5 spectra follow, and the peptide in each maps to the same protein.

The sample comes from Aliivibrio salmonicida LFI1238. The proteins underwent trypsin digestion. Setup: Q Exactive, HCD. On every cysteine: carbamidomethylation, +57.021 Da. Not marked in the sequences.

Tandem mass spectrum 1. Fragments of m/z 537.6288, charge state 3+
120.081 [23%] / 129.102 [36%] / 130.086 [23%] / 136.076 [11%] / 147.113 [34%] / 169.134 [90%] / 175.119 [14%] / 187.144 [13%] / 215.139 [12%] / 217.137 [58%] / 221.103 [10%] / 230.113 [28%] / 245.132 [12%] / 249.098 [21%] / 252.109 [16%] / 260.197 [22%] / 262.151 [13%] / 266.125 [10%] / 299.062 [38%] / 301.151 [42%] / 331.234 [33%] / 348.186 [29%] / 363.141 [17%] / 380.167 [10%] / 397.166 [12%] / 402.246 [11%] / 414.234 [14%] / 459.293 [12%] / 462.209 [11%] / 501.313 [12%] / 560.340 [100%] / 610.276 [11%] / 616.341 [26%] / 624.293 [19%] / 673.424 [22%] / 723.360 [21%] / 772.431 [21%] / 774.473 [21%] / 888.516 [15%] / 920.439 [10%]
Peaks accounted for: y1 +K (147.113), y2 +L (260.197), y3 +A (331.234), y4 +Q (459.293), y5 +T (560.340), y6 +I (673.424), y7 +T (774.473), y8 +N (888.516), b2 +LM (245.132), b5 +QHN (624.293), b6 +V (723.360), y1-H2O (129.102), y1-NH3 (130.086), b8-H2O (920.439), a2 (217.137), int TI-CO (187.144), int TI (215.139), int TQ (230.113), int HN (252.109), int QH (266.125), int TQA (301.151), int QHN (380.167), int MQH (397.166), int ITQA (414.234)
Possible peptides:
  LMQHNVNTITQALK, secure, 99%
Probably co-isolated: EM[+15.9949]AHQNIGVDVLNR (3+), giving y1 (175.119), y3 (402.246), y4 (501.313), y5 (616.341), y7 (772.431)

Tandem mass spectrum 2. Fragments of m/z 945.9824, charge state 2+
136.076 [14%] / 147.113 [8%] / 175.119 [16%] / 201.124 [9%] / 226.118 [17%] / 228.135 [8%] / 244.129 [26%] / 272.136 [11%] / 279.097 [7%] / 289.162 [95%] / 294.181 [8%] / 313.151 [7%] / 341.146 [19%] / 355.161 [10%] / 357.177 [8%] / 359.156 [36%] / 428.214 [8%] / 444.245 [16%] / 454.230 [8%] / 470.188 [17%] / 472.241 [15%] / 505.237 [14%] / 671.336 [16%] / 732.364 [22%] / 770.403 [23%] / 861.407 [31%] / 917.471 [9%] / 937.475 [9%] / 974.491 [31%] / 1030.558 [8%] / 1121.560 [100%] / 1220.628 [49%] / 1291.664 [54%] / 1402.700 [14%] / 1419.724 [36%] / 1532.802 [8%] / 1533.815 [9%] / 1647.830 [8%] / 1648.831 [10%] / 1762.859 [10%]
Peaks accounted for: y1 +R (175.119), y2 +N (289.162), y4 +TD (505.237), y6 +NI (732.364), y7 +E (861.407), y8 +I (974.491), y9 +F (1121.560), y10 +V (1220.628), y11 +A (1291.664), y12 +Q (1419.724), y13 +I (1532.802), y14 +D (1647.830), y15 +D (1762.859), b2 +KD (244.129), b3 +D (359.156), b4 +I (472.241), b6 +QA (671.336), b7 +V (770.403), b8 +F (917.471), b9 +I (1030.558), y2-NH3 (272.136), y12-NH3 (1402.700), b2-H2O (226.118), b3-H2O (341.146), b4-H2O (454.230), a4 (444.245), parent-NH3++ (937.475), int NI (228.135), int DIQ (357.177), int DIQA (428.214), y13 iso1 (1533.815), y14 iso1 (1648.831)
Possible peptides:
  KDDIQAVFIENITDNR, secure, 99%

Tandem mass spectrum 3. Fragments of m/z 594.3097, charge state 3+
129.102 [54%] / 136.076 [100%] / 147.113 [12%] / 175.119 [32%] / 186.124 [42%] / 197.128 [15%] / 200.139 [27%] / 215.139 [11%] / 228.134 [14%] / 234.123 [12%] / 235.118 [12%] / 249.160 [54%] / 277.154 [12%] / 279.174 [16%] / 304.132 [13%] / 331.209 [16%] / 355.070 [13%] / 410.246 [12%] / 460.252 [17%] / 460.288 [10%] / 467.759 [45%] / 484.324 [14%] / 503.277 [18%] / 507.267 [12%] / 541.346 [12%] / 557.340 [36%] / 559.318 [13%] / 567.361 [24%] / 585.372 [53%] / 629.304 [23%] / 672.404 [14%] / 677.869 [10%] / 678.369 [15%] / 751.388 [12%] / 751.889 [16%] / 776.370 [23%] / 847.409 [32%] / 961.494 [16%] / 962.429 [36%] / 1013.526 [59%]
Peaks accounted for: y1 +R (175.119), y5 (629.304), y6 +F (776.370), y7 +A (847.409), y8 +D (962.429), b3++ +RTI (186.124), b4 +I (484.324), b5 +T (585.372), b7++ +PH (410.246), b8++ +D (467.759), b9++ +A (503.277), b5-H2O (567.361), b13-H2O++ (751.388), int TI-H2O (197.128), int TI (215.139), int PH (235.118), Y immonium (136.076), b13-H2O++ iso1 (751.889)
Possible peptides:
  RTIITPHDAFGYFSR, secure, 99%

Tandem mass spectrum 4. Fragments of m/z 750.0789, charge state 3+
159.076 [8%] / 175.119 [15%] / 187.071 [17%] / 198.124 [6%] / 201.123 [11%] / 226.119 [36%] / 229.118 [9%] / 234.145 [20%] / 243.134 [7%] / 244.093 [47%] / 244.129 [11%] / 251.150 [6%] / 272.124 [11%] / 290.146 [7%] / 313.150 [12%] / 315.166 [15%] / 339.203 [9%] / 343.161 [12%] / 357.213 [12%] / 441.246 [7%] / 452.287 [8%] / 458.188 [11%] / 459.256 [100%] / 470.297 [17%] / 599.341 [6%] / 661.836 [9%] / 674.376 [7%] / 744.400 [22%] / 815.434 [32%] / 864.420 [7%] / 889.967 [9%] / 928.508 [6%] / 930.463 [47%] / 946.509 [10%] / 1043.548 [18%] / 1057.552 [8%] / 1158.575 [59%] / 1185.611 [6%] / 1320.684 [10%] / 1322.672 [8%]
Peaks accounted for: y2 +SK (234.145), y4 +PQ (459.256), y8 (928.508), y9 +E (1057.552), y10 +Q (1185.611), y11 +H (1322.672), y11++ (661.836), y15++ (889.967), y16++ +L (946.509), b2 +LD (229.118), b3 +K (357.213), b4 +L (470.297), b5 +E (599.341), y4-H2O (441.246), b3-H2O (339.203), b4-H2O (452.287), a2 (201.123), parent-NH3+++ (744.400), int PQ-CO (198.124), int PQ (226.119), int LE (243.134), int DQ (244.093), int DK (244.129), int IH (251.150), int PQS (313.150)
Possible peptides:
  LDKLEITIHQELDQIPQSK, secure, 99%

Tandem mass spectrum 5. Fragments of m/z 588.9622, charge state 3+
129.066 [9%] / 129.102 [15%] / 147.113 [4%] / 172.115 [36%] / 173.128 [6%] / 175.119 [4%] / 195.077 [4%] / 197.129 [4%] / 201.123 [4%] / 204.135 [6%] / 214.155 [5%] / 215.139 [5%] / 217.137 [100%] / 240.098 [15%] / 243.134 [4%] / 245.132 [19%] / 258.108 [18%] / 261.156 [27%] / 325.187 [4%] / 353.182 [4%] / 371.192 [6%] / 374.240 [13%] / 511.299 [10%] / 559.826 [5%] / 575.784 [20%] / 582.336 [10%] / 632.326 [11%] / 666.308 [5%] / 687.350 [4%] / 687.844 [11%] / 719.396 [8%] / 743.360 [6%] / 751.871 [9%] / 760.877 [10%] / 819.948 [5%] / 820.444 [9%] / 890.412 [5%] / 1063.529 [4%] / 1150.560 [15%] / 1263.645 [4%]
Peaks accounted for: y1 +K (147.113), y2 +G (204.135), y3 +G (261.156), y4 +I (374.240), y5 +H (511.299), y6 +A (582.336), y7 +H (719.396), y8 +T (820.444), y10 +NE (1063.529), y11 +S (1150.560), y11++ (575.784), y12 +I (1263.645), y12++ (632.326), y14++ +EQ (760.877), b2 +MI (245.132), y1-H2O (129.102), y13-H2O++ (687.350), y13-NH3++ (687.844), y14-H2O++ (751.871), a2 (217.137), int IS-CO (173.128), int IS (201.123), int IE-CO (215.139), int EQ-H2O (240.098), int IE (243.134), int EQ (258.108), int IEQ-H2O (353.182), int IEQ (371.192)
Possible peptides:
  MIEQISNETHAHIGGK, secure, 99%

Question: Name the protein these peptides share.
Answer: Periplasmic solute binding protein (VSAL_I1972, B6EH75).

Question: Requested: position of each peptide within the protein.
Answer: LDKLEITIHQELDQIPQSK (175-193), RTIITPHDAFGYFSR (194-208), KDDIQAVFIENITDNR (240-255), MIEQISNETHAHIGGK (256-271), LMQHNVNTITQALK (290-303).

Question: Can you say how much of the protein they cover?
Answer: 26% of the protein: 80 of 303 residues.